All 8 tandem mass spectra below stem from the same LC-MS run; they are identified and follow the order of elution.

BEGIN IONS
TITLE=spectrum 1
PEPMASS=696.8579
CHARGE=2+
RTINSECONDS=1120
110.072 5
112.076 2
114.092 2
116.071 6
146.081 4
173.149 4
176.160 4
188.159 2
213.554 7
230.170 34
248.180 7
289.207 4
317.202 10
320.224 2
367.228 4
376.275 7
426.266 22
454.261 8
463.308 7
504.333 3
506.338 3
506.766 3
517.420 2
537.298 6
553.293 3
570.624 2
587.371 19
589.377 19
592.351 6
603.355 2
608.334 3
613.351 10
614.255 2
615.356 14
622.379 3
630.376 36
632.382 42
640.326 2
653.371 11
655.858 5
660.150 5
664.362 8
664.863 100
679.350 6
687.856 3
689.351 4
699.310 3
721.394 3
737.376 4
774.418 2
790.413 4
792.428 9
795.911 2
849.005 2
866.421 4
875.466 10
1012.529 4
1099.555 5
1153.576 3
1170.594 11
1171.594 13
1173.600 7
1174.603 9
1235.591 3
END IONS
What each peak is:
- 376.275: y1 +K(tmt)
- 463.308: y2 +S
- 592.351: y3 +E
- 721.394: y4 +E
- 792.428: y5 +A
- 317.202: b1 +(tmt)-S
- 454.261: b2 +H
- 774.418: y5-H2O
- 875.466: y6-CH4SO
- 1012.529: y7-CH4SO
- 537.298: b3-CH4SO
- 608.334: b4-CH4SO
- 737.376: b5-CH4SO
- 866.421: b6-CH4SO
- 289.207: a1
- 426.266: a2
- 664.863: precursor-CH4SO^2
- 687.856: precursor-H2O^2
- 110.072: H immonium
- 230.170: tag ion
Match: (tmt)-SHM(ox)AEESK(tmt)
Reliability: firm, 99%
Also possible: none
Formula: C52[13C]8H99N13[15N]2O20S
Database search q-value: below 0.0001
Species: Equus caballus

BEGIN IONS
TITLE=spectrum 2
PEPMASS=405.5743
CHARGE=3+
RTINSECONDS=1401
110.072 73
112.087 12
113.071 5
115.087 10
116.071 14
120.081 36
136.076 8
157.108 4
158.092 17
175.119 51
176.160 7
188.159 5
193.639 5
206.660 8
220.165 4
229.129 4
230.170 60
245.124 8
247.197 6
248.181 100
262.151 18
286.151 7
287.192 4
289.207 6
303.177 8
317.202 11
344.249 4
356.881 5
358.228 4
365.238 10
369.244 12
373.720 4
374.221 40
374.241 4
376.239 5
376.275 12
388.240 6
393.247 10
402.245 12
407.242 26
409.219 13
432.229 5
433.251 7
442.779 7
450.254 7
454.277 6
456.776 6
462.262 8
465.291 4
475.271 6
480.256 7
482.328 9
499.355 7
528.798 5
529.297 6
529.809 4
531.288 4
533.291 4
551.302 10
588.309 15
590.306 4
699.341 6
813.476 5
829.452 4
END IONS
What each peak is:
- 175.119: y1 +R
- 303.177: y2 +Q
- 402.245: y3 +V
- 531.288: y4 +E
- 588.309: y5 +G
- 829.452: y7 +LQ
- 193.639: b1^2 +(tmt)-R
- 499.355: b2 +L
- 813.476: b5 +QGE
- 407.242: b5^2
- 456.776: b6^2 +V
- 157.108: y1-H2O
- 158.092: y1-NH3
- 286.151: y2-NH3
- 699.341: y6-NH3
- 482.328: b2-NH3
- 112.087: R-NH3 immonium
- 230.170: tag ion
Match: (tmt)-RLQGEVQR
Reliability: firm, 99%
Also possible: none
Formula: C48[13C]4H92N17[15N]O15
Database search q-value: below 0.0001
Species: Equus caballus

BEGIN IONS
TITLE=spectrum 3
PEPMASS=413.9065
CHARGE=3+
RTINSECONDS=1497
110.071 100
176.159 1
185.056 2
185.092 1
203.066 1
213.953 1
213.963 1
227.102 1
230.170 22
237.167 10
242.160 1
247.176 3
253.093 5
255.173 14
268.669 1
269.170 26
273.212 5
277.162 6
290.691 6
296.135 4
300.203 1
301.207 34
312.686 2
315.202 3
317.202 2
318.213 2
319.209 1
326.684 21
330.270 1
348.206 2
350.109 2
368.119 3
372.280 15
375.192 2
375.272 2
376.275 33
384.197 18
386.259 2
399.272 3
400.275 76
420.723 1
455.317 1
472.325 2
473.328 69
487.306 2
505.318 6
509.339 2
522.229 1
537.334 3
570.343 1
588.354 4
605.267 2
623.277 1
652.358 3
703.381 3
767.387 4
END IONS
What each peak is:
- 376.275: y1 +K(tmt)
- 473.328: y2 +P
- 237.167: y2^2
- 588.354: y3 +D
- 703.381: y4 +D
- 420.723: y5^2 +H
- 301.207: b1 +(tmt)-A
- 400.275: b2 +V
- 537.334: b3 +H
- 269.170: b3^2
- 652.358: b4 +D
- 326.684: b4^2
- 767.387: b5 +D
- 384.197: b5^2
- 455.317: y2-H2O
- 570.343: y3-H2O
- 375.192: b5-H2O^2
- 273.212: a1
- 372.280: a2
- 509.339: a3
- 253.093: int HD
- 368.119: int HDD
- 110.071: H immonium
- 230.170: tag ion
Match: (tmt)-AVHDDPK(tmt)
Reliability: firm, 99%
Also possible: none
Formula: C49[13C]8H92N12[15N]2O16
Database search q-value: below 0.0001
Species: Equus caballus

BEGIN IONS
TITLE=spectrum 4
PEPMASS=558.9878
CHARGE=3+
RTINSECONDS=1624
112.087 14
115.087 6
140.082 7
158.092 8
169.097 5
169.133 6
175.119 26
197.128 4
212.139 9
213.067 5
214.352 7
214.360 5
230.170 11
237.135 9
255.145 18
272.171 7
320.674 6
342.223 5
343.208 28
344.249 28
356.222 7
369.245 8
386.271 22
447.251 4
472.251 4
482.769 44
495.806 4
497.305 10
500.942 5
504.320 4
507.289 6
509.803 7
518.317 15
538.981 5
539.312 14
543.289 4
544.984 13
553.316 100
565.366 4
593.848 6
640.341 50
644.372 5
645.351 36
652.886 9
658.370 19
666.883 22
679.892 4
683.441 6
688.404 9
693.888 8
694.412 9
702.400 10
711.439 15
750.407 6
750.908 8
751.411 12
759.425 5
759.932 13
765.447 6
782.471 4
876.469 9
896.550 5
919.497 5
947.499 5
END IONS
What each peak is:
- 175.119: y1 +R
- 272.171: y2 +P
- 343.208: y3 +A
- 472.251: y4 +E
- 543.289: y5 +A
- 640.341: y6 +P
- 320.674: y6^2
- 447.251: y8^2 +PR
- 482.769: y9^2 +A
- 645.351: y12^2 +PVE
- 386.271: b1 +(tmt)-R
- 711.439: b4 +PVE
- 356.222: b4^2
- 782.471: b5 +A
- 518.317: b7^2 +PR
- 666.883: b10^2 +PAE
- 702.400: b11^2 +A
- 158.092: y1-NH3
- 255.145: y2-NH3
- 876.469: y8-NH3
- 947.499: y9-NH3
- 565.366: b3-NH3
- 694.412: b4-NH3
- 765.447: b5-NH3
- 509.803: b7-NH3^2
- 593.848: b9-NH3^2
- 658.370: b10-NH3^2
- 693.888: b11-NH3^2
- 683.441: a4
- 553.316: precursor-NH3^3
- 169.097: int AP
- 169.133: int PV-CO
- 197.128: int PV
- 112.087: R-NH3 immonium
- 230.170: tag ion
Match: (tmt)-RPVEAPRPAEAPR
Reliability: firm, 99%
Also possible: none
Formula: C70[13C]4H124N23[15N]O20
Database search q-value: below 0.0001
Species: Equus caballus

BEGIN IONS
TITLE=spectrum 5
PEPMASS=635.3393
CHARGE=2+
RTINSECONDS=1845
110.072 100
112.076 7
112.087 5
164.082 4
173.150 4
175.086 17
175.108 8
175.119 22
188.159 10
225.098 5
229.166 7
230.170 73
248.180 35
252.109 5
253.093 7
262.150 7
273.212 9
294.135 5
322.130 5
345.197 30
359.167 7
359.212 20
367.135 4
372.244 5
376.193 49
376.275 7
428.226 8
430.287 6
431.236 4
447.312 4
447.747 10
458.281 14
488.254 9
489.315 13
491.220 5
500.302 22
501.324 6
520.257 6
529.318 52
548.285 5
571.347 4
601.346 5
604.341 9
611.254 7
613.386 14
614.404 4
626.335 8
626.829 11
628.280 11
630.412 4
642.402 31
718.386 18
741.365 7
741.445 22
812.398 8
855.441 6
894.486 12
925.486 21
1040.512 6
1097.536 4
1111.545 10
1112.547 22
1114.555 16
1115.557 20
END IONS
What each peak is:
- 175.119: y1 +R
- 262.150: y2 +S
- 376.193: y3 +N
- 491.220: y4 +D
- 628.280: y5 +H
- 741.365: y6 +I
- 812.398: y7 +A
- 925.486: y8 +L
- 345.197: b1 +(tmt)-D
- 458.281: b2 +L
- 529.318: b3 +A
- 642.402: b4 +I
- 894.486: b6 +HD
- 447.747: b6^2
- 548.285: b8^2 +NS
- 359.167: y3-NH3
- 611.254: y5-NH3
- 430.287: a2
- 501.324: a3
- 614.404: a4
- 626.335: precursor-H2O^2
- 626.829: precursor-NH3^2
- 225.098: int HD-CO
- 253.093: int HD
- 367.135: int HDN
- 110.072: H immonium
- 112.087: R-NH3 immonium
- 230.170: tag ion
Match: (tmt)-DLAIHDNSR
Reliability: firm, 99%
Also possible: none
Formula: C50[13C]4H89N16[15N]O18
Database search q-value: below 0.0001
Species: Equus caballus

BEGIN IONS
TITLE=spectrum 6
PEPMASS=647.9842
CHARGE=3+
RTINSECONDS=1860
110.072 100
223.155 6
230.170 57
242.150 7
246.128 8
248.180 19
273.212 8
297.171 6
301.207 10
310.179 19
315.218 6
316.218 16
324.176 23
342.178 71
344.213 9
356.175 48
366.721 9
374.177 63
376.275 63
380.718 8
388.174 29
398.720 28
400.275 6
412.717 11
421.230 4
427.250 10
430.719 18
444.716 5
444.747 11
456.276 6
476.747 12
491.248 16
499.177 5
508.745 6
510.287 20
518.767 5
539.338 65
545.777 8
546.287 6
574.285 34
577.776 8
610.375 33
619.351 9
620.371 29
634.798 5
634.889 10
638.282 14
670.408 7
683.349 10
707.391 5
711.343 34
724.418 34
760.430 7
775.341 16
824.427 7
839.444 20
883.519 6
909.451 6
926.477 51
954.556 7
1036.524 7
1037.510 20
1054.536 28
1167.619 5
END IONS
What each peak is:
- 376.275: y1 +K(tmt)
- 539.338: y2 +Y
- 610.375: y3 +A
- 724.418: y4 +N
- 839.444: y5 +D
- 926.477: y6 +S
- 1054.536: y7 +Q
- 1167.619: y8 +I
- 344.213: b1 +(tmt)-N
- 491.248: b2 +M(ox)
- 638.282: b3 +M(ox)
- 775.341: b4 +H
- 388.174: b4^2
- 444.716: b5^2 +I
- 508.745: b6^2 +Q
- 707.391: y4-NH3
- 909.451: y6-NH3
- 1036.524: y7-H2O
- 1037.510: y7-NH3
- 518.767: y7-H2O^2
- 427.250: b2-CH4SO
- 574.285: b3-CH4SO
- 711.343: b4-CH4SO
- 824.427: b5-CH4SO
- 316.218: a1
- 242.150: int IQ
- 110.072: H immonium
- 230.170: tag ion
Match: (tmt)-NM(ox)M(ox)HIQSDNAYK(tmt)
Reliability: firm, 99%
Also possible: none
Formula: C76[13C]8H134N20[15N]2O26S2
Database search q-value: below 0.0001
Species: Equus caballus

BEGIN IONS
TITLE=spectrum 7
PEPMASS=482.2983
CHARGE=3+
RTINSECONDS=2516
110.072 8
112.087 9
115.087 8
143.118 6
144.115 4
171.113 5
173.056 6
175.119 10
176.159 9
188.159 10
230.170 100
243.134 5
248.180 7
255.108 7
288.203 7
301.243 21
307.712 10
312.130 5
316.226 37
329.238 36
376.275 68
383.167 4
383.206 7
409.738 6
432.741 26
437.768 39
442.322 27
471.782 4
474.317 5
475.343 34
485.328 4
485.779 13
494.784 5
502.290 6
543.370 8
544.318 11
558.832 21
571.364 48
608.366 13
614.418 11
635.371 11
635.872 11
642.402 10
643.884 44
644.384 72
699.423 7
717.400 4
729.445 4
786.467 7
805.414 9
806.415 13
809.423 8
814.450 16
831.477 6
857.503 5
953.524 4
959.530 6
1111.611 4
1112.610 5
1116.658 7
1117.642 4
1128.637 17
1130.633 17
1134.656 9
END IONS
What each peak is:
- 376.275: y1 +K(tmt)
- 475.343: y2 +V
- 316.226: y3^2 +R
- 437.768: y6^2 +AGD
- 502.290: y7^2 +E
- 1116.658: y8 +L
- 558.832: y8^2
- 329.238: b1 +(tmt)-V
- 442.322: b2 +L
- 571.364: b3 +E
- 642.402: b4 +A
- 699.423: b5 +G
- 814.450: b6 +D
- 485.779: b7^2 +R
- 614.418: y3-NH3
- 307.712: y3-NH3^2
- 729.445: y4-NH3
- 786.467: y5-NH3
- 857.503: y6-NH3
- 953.524: b7-NH3
- 301.243: a1
- 543.370: a3
- 173.056: int GD
- 243.134: int LE
- 112.087: R-NH3 immonium
- 230.170: tag ion
Match: (tmt)-VLEAGDRVK(tmt)
Reliability: firm, 99%
Also possible: none
Formula: C58[13C]8H115N15[15N]2O18
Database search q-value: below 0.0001
Species: Equus caballus

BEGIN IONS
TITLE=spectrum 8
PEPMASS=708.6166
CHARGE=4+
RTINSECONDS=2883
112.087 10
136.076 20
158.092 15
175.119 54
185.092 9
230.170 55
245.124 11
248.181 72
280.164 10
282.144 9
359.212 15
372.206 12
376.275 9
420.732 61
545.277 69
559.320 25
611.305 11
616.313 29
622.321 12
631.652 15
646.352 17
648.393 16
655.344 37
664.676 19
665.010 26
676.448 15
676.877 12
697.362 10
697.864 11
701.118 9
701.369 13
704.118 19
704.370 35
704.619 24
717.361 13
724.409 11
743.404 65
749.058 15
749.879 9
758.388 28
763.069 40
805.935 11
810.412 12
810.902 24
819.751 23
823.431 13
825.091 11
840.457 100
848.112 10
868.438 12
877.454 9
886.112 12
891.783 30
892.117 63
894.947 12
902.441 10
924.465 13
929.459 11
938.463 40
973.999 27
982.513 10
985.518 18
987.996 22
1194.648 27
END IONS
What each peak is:
- 175.119: y1 +R
- 559.320: y5
- 280.164: y5^2
- 646.352: y6 +S
- 743.404: y7 +P
- 372.206: y7^2
- 840.457: y8 +P
- 420.732: y8^2
- 1194.648: y12
- 724.409: y14^2 +PR
- 805.935: y15^2 +Y
- 763.069: y21^3
- 825.091: y23^3 +AD
- 359.212: b1 +(tmt)-E
- 545.277: b3 +AD
- 616.313: b4 +A
- 717.361: b5 +T
- 902.441: b7 +QG
- 611.305: b9^2 +YR
- 631.652: b15^3
- 664.676: b16^3 +V
- 758.388: b19^3 +PPS
- 819.751: b21^3 +PS
- 158.092: y1-NH3
- 245.124: y2-NH3
- 823.431: y8-NH3
- 985.518: y18-NH3^2
- 810.412: b12-H2O^2
- 810.902: b12-NH3^2
- 894.947: b14-NH3^2
- 938.463: b15-NH3^2
- 987.996: b16-NH3^2
- 704.118: precursor-H2O^4
- 704.370: precursor-NH3^4
- 185.092: int PS
- 282.144: int PPS
- 112.087: R-NH3 immonium
- 136.076: Y immonium
- 230.170: tag ion
- 665.010: b16^3 isotope
- 704.619: precursor-NH3^4 isotope
Match: (tmt)-EADATQGYRYPRPASVPPSPSLSR
Reliability: firm, 99%
Also possible: none
Formula: C121[13C]4H196N35[15N]O39
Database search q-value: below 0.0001
Species: Equus caballus

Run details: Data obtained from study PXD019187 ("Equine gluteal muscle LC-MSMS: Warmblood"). Species: Equus caballus. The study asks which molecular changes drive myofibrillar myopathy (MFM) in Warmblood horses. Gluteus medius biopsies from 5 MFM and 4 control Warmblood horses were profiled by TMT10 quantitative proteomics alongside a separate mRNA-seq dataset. Experimental condition: strain: Warmblood; material: gluteus medius muscle; mixed groups: myofibrillar myopathy and control horses in one TMT10 set; extract: RIPA buffer protein extract, tryptic peptides. The protease here was trypsin. The instrument used was Q Exactive HF.